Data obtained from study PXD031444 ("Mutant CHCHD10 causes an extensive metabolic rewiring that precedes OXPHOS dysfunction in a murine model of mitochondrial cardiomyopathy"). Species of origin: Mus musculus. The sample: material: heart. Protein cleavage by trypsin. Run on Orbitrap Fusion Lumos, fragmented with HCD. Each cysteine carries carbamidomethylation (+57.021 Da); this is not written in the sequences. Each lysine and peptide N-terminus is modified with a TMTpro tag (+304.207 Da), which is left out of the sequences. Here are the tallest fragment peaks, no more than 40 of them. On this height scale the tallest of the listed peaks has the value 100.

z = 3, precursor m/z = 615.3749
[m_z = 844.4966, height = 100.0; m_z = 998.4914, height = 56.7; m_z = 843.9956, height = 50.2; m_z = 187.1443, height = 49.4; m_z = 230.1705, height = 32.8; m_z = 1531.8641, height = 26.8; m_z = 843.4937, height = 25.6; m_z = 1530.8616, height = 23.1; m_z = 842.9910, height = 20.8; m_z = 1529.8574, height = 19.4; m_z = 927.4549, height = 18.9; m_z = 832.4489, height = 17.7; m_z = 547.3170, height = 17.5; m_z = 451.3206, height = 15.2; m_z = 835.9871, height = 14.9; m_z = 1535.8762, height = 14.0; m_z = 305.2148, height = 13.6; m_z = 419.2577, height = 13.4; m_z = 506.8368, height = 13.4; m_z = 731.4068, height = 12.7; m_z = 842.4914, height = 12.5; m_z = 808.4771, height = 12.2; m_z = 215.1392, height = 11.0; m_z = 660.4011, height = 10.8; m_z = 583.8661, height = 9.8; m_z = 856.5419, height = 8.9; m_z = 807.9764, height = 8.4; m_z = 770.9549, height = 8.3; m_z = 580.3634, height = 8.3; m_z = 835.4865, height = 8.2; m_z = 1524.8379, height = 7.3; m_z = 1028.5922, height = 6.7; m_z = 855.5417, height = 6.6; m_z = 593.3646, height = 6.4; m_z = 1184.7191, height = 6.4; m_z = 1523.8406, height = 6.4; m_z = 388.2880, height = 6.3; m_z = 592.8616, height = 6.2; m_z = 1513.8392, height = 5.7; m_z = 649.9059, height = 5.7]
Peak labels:
832.4489 b5
547.3170 b2
451.3206 y1
305.2148 tag ion
419.2577 b1
506.8368 y3^2
660.4011 b3
580.3634 y2
593.3646 y5^2 M+1
1184.7191 y5
592.8616 y5^2
First choice: NQIGDKEK (99%)
Mods: only the fixed ones
Elemental formula: C62[13C]21H141N15[15N]6O24
Calculated monoisotopic mass: 1843.0985 Da
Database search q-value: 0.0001
Organism: Mus musculus
Order not fixed by the main ion series: G4-D5